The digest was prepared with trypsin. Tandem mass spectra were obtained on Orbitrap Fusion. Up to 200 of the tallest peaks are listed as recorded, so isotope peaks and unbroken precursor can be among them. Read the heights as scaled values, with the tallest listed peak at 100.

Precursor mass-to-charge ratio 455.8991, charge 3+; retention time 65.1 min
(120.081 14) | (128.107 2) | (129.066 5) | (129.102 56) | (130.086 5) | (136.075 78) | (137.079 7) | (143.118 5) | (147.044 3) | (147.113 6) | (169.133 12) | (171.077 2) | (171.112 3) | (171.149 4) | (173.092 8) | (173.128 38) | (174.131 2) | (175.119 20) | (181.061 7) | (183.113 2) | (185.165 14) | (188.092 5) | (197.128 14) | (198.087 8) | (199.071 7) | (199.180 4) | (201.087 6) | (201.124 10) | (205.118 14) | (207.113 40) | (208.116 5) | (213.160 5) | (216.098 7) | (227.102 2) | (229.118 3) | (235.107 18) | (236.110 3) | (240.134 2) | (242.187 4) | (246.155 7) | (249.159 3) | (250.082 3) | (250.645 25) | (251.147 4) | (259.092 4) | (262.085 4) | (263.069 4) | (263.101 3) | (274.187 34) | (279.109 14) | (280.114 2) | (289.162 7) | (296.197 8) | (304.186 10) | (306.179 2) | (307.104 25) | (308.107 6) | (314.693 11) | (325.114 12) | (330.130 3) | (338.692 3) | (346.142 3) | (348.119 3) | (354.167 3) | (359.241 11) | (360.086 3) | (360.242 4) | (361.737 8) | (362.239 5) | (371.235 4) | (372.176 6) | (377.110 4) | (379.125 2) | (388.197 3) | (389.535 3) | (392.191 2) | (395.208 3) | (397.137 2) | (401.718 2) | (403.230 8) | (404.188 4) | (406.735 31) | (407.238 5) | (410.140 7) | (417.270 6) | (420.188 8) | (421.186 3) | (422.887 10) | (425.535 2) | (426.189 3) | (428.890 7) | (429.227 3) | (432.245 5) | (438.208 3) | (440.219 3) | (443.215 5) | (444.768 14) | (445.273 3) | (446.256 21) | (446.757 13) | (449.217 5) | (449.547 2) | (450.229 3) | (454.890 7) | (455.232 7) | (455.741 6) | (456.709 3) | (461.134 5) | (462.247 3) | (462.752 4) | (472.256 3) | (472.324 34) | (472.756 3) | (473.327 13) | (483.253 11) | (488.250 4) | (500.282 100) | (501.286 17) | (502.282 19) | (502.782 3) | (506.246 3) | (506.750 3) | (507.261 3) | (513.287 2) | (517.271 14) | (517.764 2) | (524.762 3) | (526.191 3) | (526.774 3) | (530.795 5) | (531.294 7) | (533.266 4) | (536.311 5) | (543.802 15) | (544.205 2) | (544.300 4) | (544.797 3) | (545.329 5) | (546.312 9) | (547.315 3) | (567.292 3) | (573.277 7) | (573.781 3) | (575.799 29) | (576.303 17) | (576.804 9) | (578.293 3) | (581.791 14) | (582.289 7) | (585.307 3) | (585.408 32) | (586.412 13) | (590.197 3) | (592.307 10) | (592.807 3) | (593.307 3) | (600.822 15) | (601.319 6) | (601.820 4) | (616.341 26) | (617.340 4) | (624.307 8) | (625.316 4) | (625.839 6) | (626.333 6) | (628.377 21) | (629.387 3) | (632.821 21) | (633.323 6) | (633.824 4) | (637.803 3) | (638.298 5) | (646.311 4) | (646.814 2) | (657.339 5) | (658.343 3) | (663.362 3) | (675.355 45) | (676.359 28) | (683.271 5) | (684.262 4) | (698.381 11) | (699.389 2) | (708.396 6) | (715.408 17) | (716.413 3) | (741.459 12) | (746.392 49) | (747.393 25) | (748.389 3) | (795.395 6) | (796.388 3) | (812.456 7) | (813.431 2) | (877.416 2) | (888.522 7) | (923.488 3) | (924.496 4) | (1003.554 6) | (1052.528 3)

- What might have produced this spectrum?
  TNM[Oxidation]DFLKPEVR [99%]

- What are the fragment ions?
  y1: 175.119
y2: 274.187
y3: 403.230
y4: 500.282
y4 2+: 250.645
y5: 628.377
y5 2+: 314.693
y6: 741.459
y6 2+: 371.235
y7: 888.522
y7 2+: 444.768
y8: 1003.554
y8 2+: 502.282
y9 2+: 575.799
y10 2+: 632.821
b2: 216.098
y4-NH3: 483.253
y5-NH3 2+: 306.179
y9-CH4SO 2+: 543.802
y9-NH3 2+: 567.292
y10-CH4SO 2+: 600.822
y10-NH3 2+: 624.307
b2-H2O: 198.087
b2-NH3: 199.071
b4-NH3: 461.134
internal NM[Oxidation]D: 377.110
internal M[Oxidation]DF: 410.140
imm F: 120.081
y4 2+ isotope: 251.147
y7 2+ isotope: 445.273
y4 isotope: 501.286
y8 2+ isotope: 502.782
y9-CH4SO 2+ isotope: 544.300
y9-CH4SO 2+ 2nd isotope: 544.797
y9 2+ isotope: 576.303
y9 2+ 2nd isotope: 576.804
y10-CH4SO 2+ isotope: 601.319
y10-CH4SO 2+ 2nd isotope: 601.820
y10 2+ isotope: 633.323
y10 2+ 2nd isotope: 633.824

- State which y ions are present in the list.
  y1, y2, y3, y4, y5, y6, y7, y8, y9 and y10.

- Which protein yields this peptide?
  Glucose-1-phosphate adenylyltransferase (glgD, A0A3E2VR19, Enterocloster citroniae), residues 250 to 260 (shared; other genes: 2).